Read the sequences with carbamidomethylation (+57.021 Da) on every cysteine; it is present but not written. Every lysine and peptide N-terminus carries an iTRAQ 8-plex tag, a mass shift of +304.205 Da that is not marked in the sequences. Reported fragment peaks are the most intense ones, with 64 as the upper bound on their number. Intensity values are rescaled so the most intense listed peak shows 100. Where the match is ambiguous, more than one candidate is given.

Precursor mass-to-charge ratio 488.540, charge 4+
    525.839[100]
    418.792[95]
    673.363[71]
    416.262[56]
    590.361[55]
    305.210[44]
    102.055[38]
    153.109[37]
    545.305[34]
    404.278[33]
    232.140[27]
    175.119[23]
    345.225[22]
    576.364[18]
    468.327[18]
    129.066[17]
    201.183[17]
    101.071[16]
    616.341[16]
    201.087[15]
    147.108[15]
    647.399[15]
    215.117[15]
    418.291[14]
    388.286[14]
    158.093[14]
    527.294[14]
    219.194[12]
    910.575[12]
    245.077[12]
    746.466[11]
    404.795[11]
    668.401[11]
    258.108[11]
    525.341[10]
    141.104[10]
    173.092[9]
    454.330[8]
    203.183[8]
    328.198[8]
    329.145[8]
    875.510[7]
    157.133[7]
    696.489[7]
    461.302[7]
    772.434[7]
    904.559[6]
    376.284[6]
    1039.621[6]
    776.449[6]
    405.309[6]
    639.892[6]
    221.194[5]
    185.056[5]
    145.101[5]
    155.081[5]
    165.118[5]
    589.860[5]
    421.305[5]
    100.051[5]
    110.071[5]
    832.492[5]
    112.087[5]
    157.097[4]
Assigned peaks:
175.119 y1
232.140 y2
345.225 y3
416.262 y4
545.305 y5
616.341 y6
673.363 y7
772.434 y8
404.278 b1
418.792 b2²⁺
468.327 b3²⁺
525.839 b4²⁺
590.361 b5²⁺
639.892 b6²⁺
668.401 b7²⁺
158.093 y1-NH3
215.117 y2-NH3
328.198 y3-NH3
527.294 y5-H2O
376.284 a1
101.071 int. GA-CO
129.066 int. GA
157.097 int. VG
173.092 int. AE-CO
201.087 int. AE
245.077 int. DE
258.108 int. GAE
329.145 int. GAEA
647.399 int. KVD
776.449 int. KVDE
102.055 imm(E)
112.087 imm(R-NH3)
305.210 whole tag
Shortlist: {"VKVDEVGAEALGR": "99%"}
PTMs: only the fixed ones; Matched intensity: 74%; Bonds covered: 12 of 12; Order not fixed by the main ion series: none

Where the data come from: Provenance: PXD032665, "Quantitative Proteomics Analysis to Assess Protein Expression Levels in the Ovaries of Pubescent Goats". The specimen is from Capra hircus. The sample: strain: Anhui white goat; material: ovary; itraq mix: prepubertal and pubertal ovaries. Digest: trypsin. The instrument in this experiment was Q Exactive HF.